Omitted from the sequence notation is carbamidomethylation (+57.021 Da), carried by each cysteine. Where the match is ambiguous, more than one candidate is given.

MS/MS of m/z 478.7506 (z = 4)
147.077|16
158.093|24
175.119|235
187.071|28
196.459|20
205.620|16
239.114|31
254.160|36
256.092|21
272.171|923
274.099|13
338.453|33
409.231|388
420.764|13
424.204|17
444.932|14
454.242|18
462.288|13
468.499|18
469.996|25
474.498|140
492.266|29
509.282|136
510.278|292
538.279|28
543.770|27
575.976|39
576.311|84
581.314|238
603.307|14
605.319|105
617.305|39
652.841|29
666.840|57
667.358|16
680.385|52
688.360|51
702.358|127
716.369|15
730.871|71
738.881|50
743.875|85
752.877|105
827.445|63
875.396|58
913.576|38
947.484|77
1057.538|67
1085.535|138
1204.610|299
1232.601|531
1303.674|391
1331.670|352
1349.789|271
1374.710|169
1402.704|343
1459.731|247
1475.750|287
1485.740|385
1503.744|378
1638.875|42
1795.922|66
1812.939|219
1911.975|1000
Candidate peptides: {"(ac)-GSSSSDRRPIFVATHPR": "99%"}
Elemental formula: C81H130N28O26
Share of listed intensity explained: 82%
Backbone bonds with an ion: 12 of 16
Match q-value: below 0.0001
Source protein: P-loop containing nucleoside triphosphate hydrolase protein (SMACR_08099, A0A8S8ZKT5)
Protein positions: 2-18
Organism: Sordaria macrospora
Observed mass: 1910.973 Da
Annotated peaks: 1911.975 is precursor, 272.171 is y2, 1232.601 is b11, 1303.674 is a12, 409.231 is y3, 1485.740 is b14-H2O, 1503.744 is b14, 1331.670 is b12, 1402.704 is b13, 1204.610 is a11, 510.278 is y4, 1475.750 is a14, 1349.789 is y11, 581.314 is y5, 175.119 is y1, 1812.939 is y16, 1374.710 is a13, 474.498 is precursor-NH3⁴⁺, 1085.535 is b10, 1057.538 is a10, 1795.922 is y16-NH3, 827.445 is y7, 875.396 is b8, 680.385 is y6, 1638.875 is y14, 575.976 is y15³⁺, 254.160 is y2-H2O, 239.114 is internal TH, 492.266 is y4-H2O, 187.071 is b2, 158.093 is y1-NH3, 256.092 is b3-H2O

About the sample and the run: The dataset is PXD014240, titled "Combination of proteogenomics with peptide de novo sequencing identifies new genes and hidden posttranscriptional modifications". Organism of origin: Sordaria macrospora. The sample: strain: R19027 (wild type); genotype: wild type; genome: PRJNA391581; material: mycelium; time: 7 days; medium: BMM liquid medium; method: trypsin digestion, pH 8. The protease here was trypsin.